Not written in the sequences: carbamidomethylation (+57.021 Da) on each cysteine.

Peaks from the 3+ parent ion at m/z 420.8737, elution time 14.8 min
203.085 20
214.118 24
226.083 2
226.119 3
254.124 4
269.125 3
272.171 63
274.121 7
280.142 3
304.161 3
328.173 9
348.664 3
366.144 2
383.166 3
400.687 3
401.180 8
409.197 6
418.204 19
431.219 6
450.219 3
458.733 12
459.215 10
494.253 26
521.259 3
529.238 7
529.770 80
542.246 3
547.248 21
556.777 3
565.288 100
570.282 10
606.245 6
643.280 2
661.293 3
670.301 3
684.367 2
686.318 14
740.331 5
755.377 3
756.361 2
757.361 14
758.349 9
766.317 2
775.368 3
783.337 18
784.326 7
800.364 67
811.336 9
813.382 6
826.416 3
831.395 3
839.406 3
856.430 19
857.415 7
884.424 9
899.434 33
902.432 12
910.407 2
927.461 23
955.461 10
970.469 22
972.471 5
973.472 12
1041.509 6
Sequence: MAAAVNRENER (confidence 99%)
Molecular formula: C49H85N19O18S
Calculated mass: 1259.6041 Da
Matched intensity: 60%
Bonds covered: 8 of 10
Protein match: Meiosis-specific nuclear structural protein 1 (LMXM_29_3170, E9B191)
Position in protein: 267-277
Precursor neutral mass: 1259.599 Da
Order not fixed by the main ion series: N6-R7, E10-R11
Labelled peaks: y10²⁺ 565.29 | y9²⁺ 529.77 | y6-NH3 800.36 | y7-NH3 899.43 | y8²⁺ 494.25 | VN internal 214.12 | y8-NH3 970.47 | y4 547.25 | b2 203.09 | y3 418.20 | y5-NH3 686.32 | y7²⁺ 458.73 | y3-NH3 401.18 | b3 274.12 | y4-H2O 529.24 | y6²⁺ 409.20 | y9-NH3 1041.51 | y10-NH3²⁺ 556.78 | y9-NH3²⁺ 521.26 | y2 304.16 | y6-NH3²⁺ 400.69 | y7-NH3²⁺ 450.22

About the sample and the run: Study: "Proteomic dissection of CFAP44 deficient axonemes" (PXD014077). Material from Leishmania mexicana MHOM/GT/2001/U1103 was analysed. Recorded for this sample: strain: MHOM/GT/2001/U1103 Cas9 T7; material: flagellar skeletons (axonemes) of promastigotes; genotype: parental (Cas9 T7); extract: detergent- and salt-insoluble flagellar skeleton fraction. Enzyme: trypsin. Instrument: Q Exactive; fragmentation: HCD.